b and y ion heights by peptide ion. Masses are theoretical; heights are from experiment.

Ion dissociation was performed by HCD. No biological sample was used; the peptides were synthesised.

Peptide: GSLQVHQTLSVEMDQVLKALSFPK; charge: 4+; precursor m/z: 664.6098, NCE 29
1135.614 (4) [y20++]
1089.583 (4) [b20++]
1051.553 (7) [b10]
1017.551 (7) [y18++]
1002.635 (5) [y9]
964.521 (9) [b9]
953.521 (5) [y17++]
902.997 (15) [y16++]
851.437 (20) [b8]
846.455 (100) [y15++]
837.793 (36) [y22+++]
802.939 (33) [y14++]
800.098 (12) [y21+++]
790.482 (10) [y7]
757.412 (14) [y20+++]
753.405 (100) [y13++]
750.389 (7) [b7]
724.389 (23) [y19+++]
688.884 (36) [y12++]
662.387 (9) [y6]
623.364 (10) [y11++]
565.850 (9) [y10++]
482.764 (5) [b9++]
478.266 (9) [y4]
426.222 (7) [b8++]
391.234 (7) [y3]
244.166 (28) [y2]
147.113 (8) [y1]
145.061 (8) [b2]

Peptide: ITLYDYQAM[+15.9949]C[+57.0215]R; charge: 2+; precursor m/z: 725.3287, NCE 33
1336.566 (11) [y10]
1235.518 (34) [y9]
1122.434 (83) [y8]
959.371 (100) [y7]
844.344 (76) [y6]
681.281 (50) [y5]
606.313 (3) [b5]
561.721 (5) [y8++]
553.222 (60) [y4]
491.286 (2) [b4]
482.185 (21) [y3]
422.676 (7) [y6++]
335.150 (23) [y2]
328.223 (7) [b3]
215.139 (99) [b2]
175.119 (17) [y1]

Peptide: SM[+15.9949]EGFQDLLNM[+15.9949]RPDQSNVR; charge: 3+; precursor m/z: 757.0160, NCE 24
1037.461 (2) [b9]
1017.987 (100) [y17++]
953.465 (71) [y16++]
924.955 (25) [y15++]
851.420 (50) [y14++]
815.401 (4) [y7]
811.293 (2) [b7]
787.391 (35) [y13++]
729.878 (21) [y12++]
696.266 (4) [b6]
673.336 (17) [y11++]
616.794 (23) [y10++]
603.321 (8) [y5]
568.207 (10) [b5]
559.772 (4) [y9++]
486.254 (4) [y8++]
421.139 (8) [b4]
364.117 (17) [b3]
235.075 (42) [b2]
175.119 (2) [y1]

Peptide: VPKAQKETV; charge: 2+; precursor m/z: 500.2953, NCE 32
900.515 (14) [y8]
882.504 (2) [b8]
803.462 (22) [y7]
781.457 (4) [b7]
675.367 (21) [y6]
652.414 (2) [b6]
604.330 (4) [y5]
524.319 (2) [b5]
476.271 (8) [y4]
450.761 (100) [y8++]
441.756 (15) [b8++]
402.235 (12) [y7++]
396.261 (2) [b4]
391.232 (2) [b7++]
325.223 (3) [b3]
219.134 (12) [y2]
197.128 (6) [b2]
118.086 (3) [y1]

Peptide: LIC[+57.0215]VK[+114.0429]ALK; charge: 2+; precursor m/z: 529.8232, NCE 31
945.555 (10) [y7]
912.534 (1) [b7]
832.471 (100) [y6]
799.449 (2) [b6]
728.412 (1) [b5]
672.440 (18) [y5]
573.372 (16) [y4]
473.281 (8) [y7++]
416.739 (9) [y6++]
387.206 (7) [b3]
331.234 (4) [y3]
260.197 (3) [y2]
227.175 (13) [b2]
147.113 (7) [y1]

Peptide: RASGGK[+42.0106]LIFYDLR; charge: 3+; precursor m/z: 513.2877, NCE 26
972.562 (2) [b9]
939.530 (11) [y7]
826.446 (39) [y6]
825.494 (18) [b8]
713.362 (100) [y5]
712.410 (72) [b7]
599.326 (56) [b6]
566.293 (37) [y4]
486.785 (1) [b9++]
429.220 (2) [b5]
413.727 (4) [y6++]
413.251 (6) [b8++]
403.230 (9) [y3]
357.184 (7) [y5++]
356.709 (19) [b7++]
300.167 (33) [b6++]
288.203 (26) [y2]
175.119 (2) [y1]

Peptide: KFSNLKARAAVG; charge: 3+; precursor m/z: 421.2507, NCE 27
785.499 (3) [y8]
672.415 (17) [y7]
593.856 (6) [b11++]
590.330 (4) [b5]
567.325 (100) [y11++]
544.320 (62) [y6]
508.804 (1) [b9++]
493.791 (26) [y10++]
477.246 (3) [b4]
473.283 (6) [y5]
450.275 (3) [y9++]
393.253 (3) [y8++]
336.711 (4) [y7++]
276.171 (1) [b2]
175.108 (6) [y2]

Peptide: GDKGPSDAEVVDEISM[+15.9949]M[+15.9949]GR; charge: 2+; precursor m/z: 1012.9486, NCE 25
1667.725 (20) [y15]
1368.613 (40) [y12]
1297.576 (20) [y11]
1170.527 (40) [b12]
1168.534 (40) [y10]
1069.465 (60) [y9]
1055.500 (40) [b11]
970.397 (60) [y8]
956.432 (40) [b10]
926.924 (100) [y17++]
862.877 (60) [y16++]
857.364 (20) [b9]
855.370 (40) [y7]
657.284 (60) [b7]
613.243 (40) [y5]
358.172 (20) [b4]